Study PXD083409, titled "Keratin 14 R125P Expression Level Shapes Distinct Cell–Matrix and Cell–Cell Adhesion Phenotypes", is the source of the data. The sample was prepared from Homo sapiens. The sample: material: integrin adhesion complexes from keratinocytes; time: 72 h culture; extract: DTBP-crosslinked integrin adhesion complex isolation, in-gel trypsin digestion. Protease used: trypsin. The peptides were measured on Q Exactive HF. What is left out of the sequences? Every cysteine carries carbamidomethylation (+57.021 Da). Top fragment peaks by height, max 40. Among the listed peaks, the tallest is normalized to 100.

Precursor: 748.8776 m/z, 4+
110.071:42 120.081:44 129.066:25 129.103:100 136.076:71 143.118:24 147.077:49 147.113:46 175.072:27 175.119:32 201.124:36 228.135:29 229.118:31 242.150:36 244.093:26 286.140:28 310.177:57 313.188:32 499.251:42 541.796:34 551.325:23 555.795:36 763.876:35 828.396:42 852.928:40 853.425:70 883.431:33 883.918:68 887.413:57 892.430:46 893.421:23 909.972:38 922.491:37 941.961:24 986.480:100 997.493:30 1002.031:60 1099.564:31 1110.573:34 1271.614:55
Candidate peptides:
1. SSSIHKLEDLVQESMEEKEELLQYK, 90%
Mods: none | Chemical formula: C129H210N32O47S | Theoretical neutral mass: 2991.4747 Da | Precursor mass error: +2.2 ppm | Intensity explained: 57% | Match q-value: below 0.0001 | From protein: Dystonin (DST, Q03001) | Residues: 837-861 | Taxon: Homo sapiens | Residues whose order the peaks leave open: S3-D9, S14-K18, E19-L21, L22-Q23
Peak labels: y(1) at 147.113 | y(2) at 310.177 | y(4) at 551.325 | y(7) at 922.491 | y(12)²⁺ at 763.876 | y(13)²⁺ at 828.396 | y(14)²⁺ at 892.430 | y(15)²⁺ at 941.961 | b(2) at 175.072 | b(9) at 997.493 | b(9)²⁺ at 499.251 | b(10) at 1110.573 | b(10)²⁺ at 555.795 | y(1)-H2O at 129.103 | y(14)-NH3²⁺ at 883.918 | b(3)-H2O at 244.093 | a(2) at 147.077 | internal SI at 201.124 | internal VQ at 228.135 | internal DL at 229.118 | internal LQ at 242.150 | imm H at 110.071 | imm Y at 136.076